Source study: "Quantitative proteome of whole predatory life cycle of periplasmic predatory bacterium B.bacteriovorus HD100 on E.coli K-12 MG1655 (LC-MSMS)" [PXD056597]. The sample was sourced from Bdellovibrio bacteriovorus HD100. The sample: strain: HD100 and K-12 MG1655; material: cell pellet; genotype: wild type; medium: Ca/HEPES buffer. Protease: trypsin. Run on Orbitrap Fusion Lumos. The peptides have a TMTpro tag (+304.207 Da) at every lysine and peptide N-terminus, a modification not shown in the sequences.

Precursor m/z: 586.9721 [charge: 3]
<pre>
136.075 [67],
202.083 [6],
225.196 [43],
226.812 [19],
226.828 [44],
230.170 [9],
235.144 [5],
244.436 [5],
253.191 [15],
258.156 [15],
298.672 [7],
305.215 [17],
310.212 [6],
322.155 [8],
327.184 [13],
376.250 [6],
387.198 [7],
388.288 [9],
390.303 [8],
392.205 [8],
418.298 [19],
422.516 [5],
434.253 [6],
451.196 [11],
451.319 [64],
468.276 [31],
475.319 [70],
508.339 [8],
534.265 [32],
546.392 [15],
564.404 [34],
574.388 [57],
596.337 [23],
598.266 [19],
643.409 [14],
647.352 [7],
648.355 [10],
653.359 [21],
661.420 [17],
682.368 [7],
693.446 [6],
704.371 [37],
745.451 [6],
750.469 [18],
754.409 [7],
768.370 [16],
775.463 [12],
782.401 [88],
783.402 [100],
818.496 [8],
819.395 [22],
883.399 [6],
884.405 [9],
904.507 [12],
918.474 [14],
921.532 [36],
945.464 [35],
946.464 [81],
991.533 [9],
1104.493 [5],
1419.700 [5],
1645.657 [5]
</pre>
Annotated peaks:
258.156,y2-CH4SO
305.215,whole tag
322.155,y2
387.198,y3-CH4SO
390.303,a1
418.298,b1
451.196,y3
475.319,b2
534.265,y4-CH4SO
546.392,a3
574.388,b3
598.266,y4
643.409,b4-H2O
647.352,y5-CH4SO
661.420,b4
704.371,y6-CH4SO
768.370,y6
775.463,b5
819.395,y7-CH4SO
883.399,y7
991.533,b7
Candidate peptides:
#1 LGVSNTDGLFEM[Oxidation]R | 99%
Formula: C69[13C]7H124N18[15N]2O25S
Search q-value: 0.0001
Taxon: Bdellovibrio bacteriovorus
Observed mass: 1757.894 Da